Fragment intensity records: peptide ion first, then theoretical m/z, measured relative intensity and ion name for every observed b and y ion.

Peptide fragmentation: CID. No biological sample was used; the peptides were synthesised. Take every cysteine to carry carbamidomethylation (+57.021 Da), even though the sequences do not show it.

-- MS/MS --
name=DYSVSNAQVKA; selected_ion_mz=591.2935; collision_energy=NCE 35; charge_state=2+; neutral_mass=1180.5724
#Product m/z	abundance %	annotation
218.1499	29	y2
279.0975	22	b2
315.6821	2	y6++
317.2183	13	y3
366.1296	15	b3
445.2769	14	y4
452.2484	12	y9++
465.1980	11	b4
516.3140	13	y5
533.7800	9	y10++
546.7697	40	b10++
552.2300	9	b5
630.3569	20	y6
666.2729	5	b6
717.3890	100	y7
737.3101	10	b7
816.4574	26	y8
865.3687	13	b8
903.4894	67	y9
964.4371	85	b9

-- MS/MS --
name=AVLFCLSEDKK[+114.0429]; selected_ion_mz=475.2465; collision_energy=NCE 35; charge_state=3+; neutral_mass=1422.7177
#Product m/z	abundance %	annotation
171.1128	12	b2
261.1557	3	y1
284.1969	5	b3
360.6798	4	y5++
389.2507	1	y2
417.2218	2	y6++
431.2653	2	b4
497.2371	10	y7++
504.2776	3	y3
570.7713	31	y8++
582.2919	1	b10++
591.2960	2	b5
627.3134	100	y9++
633.3203	3	y4
704.3800	2	b6
720.3522	4	y5
833.4363	1	y6
993.4670	1	y7

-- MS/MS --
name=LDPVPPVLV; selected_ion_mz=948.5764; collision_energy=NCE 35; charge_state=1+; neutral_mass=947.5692
#Product m/z	abundance %	annotation
425.2395	2	b4
427.2915	2	y4
522.2922	6	b5
524.3442	100	y5
718.4134	14	b7
720.4655	17	y7
831.4974	24	b8

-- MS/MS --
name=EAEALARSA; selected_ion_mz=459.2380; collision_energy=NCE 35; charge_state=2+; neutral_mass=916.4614
#Product m/z	abundance %	annotation
177.0870	6	y2
201.0870	22	b2
202.6162	4	y4++
330.1296	9	b3
333.1881	12	y3
359.1981	14	y7++
371.1981	2	b7++
394.7167	4	y8++
401.1667	12	b4
404.2252	50	y4
414.7141	100	b8++
514.2507	7	b5
517.3093	13	y5
585.2878	4	b6
588.3464	6	y6
717.3890	40	y7
741.3890	14	b7
828.4210	4	b8

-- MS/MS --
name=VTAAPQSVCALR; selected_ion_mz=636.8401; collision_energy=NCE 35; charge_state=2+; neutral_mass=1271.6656
#Product m/z	abundance %	annotation
201.1234	2	b2
272.1605	4	b3
288.2030	6	y2
343.1976	21	b4
359.2401	3	y3
465.7449	53	y8++
501.2635	11	y9++
519.2708	15	y4
536.7820	11	y10++
568.3090	5	b6
587.3058	4	y11++
618.3392	16	y5
655.3409	3	b7
705.3712	8	y6
754.4094	6	b8
833.4298	3	y7
914.4400	3	b9
930.4825	100	y8
985.4772	1	b10
1001.5197	8	y9
1072.5568	10	y10
1098.5612	4	b11

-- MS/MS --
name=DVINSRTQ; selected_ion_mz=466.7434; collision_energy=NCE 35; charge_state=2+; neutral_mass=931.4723
#Product m/z	abundance %	annotation
147.0764	5	y1
215.1026	55	b2
248.1241	17	y2
328.1867	40	b3
359.6957	100	y6++
393.7089	6	b7++
404.2252	13	y3
409.2299	6	y7++
442.2296	13	b4
491.2572	24	y4
529.2617	7	b5
605.3002	94	y5
685.3628	18	b6
718.3842	69	y6
786.4105	10	b7

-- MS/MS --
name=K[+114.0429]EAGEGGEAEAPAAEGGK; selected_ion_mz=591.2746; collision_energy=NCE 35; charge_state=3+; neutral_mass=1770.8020
#Product m/z	abundance %	annotation
231.1214	1	y5++
261.1557	5	y3
315.1481	17	b5++
343.6588	2	b6++
350.6848	8	y8++
372.1878	5	b2
390.1983	3	y4
415.2061	3	y9++
436.6909	8	b8++
443.2249	4	b3
450.7247	10	y10++
461.2354	7	y5
472.2094	26	b9++
500.2463	5	b4
532.2725	9	y6
536.7307	46	b10++
543.7567	8	y12++
572.2493	100	b11++
620.7756	5	b12++
629.3253	73	y7
636.7888	3	y14++
656.2942	9	b13++
665.2995	5	y15++
686.3104	5	b6
691.8127	8	b14++
700.3624	31	y8
743.3318	8	b7
756.3340	12	b15++
765.3394	6	y17++
784.8448	4	b16++
813.3555	9	b17++
829.4050	20	y9
872.3745	8	b8
900.4421	6	y10
943.4116	3	b9
1072.4541	4	b10
1143.5277	4	y13

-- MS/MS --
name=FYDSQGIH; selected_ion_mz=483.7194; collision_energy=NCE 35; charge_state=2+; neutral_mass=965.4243
#Product m/z	abundance %	annotation
156.0768	2	y1
311.1390	31	b2
326.1823	8	y3
410.1852	4	y7++
426.1660	13	b3
454.2408	5	y4
513.1980	2	b4
541.2729	16	y5
641.2566	3	b5
656.2998	100	y6
811.3621	2	b7
819.3632	7	y7

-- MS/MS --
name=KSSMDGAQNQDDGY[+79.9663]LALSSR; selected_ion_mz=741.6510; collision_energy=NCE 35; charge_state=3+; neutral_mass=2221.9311
#Product m/z	abundance %	annotation
216.1343	1	b2
262.1510	10	y2
303.1663	2	b3
323.6978	2	y6++
349.1830	81	y3
403.1791	2	b8++
434.2068	6	b4
445.2126	2	y7++
460.2005	6	b9++
462.2671	77	y4
473.7233	15	y8++
524.2299	22	b10++
531.2368	15	y9++
533.3042	100	y5
549.2337	21	b5
581.7433	25	b11++
588.7502	10	y10++
606.2552	6	b6
639.2568	35	b12++
646.3882	85	y6
652.7795	10	y11++
667.7675	12	b13++
677.2923	32	b7
709.8010	48	y12++
773.8303	12	y13++
789.2823	63	b14++
805.3509	37	b8
809.3489	6	y14++
837.8596	35	y15++
845.8243	60	b15++
881.3429	54	b16++
889.4179	20	y7
895.3730	13	y16++
919.3938	21	b9
937.8849	61	b17++
946.4394	39	y8
960.8933	3	y17++
981.4009	15	b18++
1004.4093	7	y18++
1024.9170	2	b19++
1047.4524	14	b10
1061.4663	25	y9
1162.4794	10	b11
1176.4933	26	y10
1277.5062	7	b12
1304.5519	1	y11

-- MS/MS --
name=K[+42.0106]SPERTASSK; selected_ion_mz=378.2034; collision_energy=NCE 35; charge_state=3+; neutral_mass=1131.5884
#Product m/z	abundance %	annotation
147.1128	2	y1
234.1448	1	y2
258.1448	19	b2
321.1768	6	y3
325.1850	4	y6++
355.1976	2	b3
371.1981	4	b6++
389.7063	2	y7++
392.2140	2	y4
406.7167	1	b7++
438.2327	100	y8++
450.2327	2	b8++
481.7487	18	y9++
484.2402	2	b4
493.2617	2	y5
493.7487	4	b9++

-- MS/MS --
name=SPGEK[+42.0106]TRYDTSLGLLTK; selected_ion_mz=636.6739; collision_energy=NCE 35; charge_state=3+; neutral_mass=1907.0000
#Product m/z	abundance %	annotation
242.1135	2	b3
248.1605	2	y2
361.2445	2	y3
371.1561	4	b4
399.7089	5	b7++
474.3286	1	y4
481.2405	3	b8++
531.3501	13	y5
538.7540	14	b9++
541.2617	3	b5
589.2778	3	b10++
644.4341	3	y6
684.3801	14	y12++
689.3359	4	b12++
717.8466	2	b13++
731.4662	8	y7
769.4329	36	y13++
774.3887	4	b14++
830.9307	2	b15++
832.5139	10	y8
833.9542	24	y14++
862.4649	100	y15++
881.4545	2	b16++
910.9913	5	y16++
947.5408	6	y9
1110.6041	4	y10